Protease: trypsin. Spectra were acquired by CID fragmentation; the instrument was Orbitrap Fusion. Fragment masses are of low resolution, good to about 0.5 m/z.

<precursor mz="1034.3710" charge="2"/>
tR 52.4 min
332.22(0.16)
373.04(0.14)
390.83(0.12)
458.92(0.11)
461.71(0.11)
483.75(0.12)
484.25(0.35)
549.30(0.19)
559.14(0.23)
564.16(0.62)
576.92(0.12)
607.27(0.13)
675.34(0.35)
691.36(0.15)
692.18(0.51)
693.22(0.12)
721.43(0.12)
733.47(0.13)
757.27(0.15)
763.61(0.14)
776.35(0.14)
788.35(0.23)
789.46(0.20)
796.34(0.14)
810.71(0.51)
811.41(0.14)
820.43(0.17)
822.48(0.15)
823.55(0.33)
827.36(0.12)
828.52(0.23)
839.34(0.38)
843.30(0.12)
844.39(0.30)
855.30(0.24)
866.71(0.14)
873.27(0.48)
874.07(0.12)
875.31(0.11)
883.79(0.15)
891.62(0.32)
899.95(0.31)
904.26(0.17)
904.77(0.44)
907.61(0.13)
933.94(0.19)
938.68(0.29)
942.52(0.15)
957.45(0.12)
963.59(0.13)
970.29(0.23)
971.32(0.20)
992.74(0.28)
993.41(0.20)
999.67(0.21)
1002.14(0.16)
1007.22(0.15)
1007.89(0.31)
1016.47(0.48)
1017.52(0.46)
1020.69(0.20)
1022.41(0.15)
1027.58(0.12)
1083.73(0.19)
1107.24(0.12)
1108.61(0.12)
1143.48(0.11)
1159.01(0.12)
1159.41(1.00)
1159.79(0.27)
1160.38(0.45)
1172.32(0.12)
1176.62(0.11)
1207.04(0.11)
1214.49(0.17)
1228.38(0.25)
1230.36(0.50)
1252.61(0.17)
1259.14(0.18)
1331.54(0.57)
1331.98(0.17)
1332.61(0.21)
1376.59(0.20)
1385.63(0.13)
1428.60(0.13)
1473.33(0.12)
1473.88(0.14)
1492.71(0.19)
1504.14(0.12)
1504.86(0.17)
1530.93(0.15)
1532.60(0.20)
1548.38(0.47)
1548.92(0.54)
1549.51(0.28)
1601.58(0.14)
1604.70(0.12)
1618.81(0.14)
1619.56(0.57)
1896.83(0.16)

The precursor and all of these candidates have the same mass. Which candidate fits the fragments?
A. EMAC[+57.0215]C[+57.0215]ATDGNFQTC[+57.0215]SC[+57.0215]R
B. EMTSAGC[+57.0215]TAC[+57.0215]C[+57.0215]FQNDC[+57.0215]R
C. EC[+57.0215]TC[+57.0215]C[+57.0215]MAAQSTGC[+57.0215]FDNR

B. Matched b and y ion counts: 6 for A, 16 for B and 3 for C.

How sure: 99%
What each peak is: y4 564.16 | y5 692.18 | y6 839.34 | y8 1159.41 | y9 1230.36 | y10 1331.54 | y12 1548.38 | y13 1619.56 | y13^2+ 810.71 | y15^2+ 904.77 | b12 1376.59 | b6-H2O 559.14 | b8-H2O 820.43 | a6 549.30 | b14-NH3 or y13-H2O 1601.58 | y5 M+1 693.22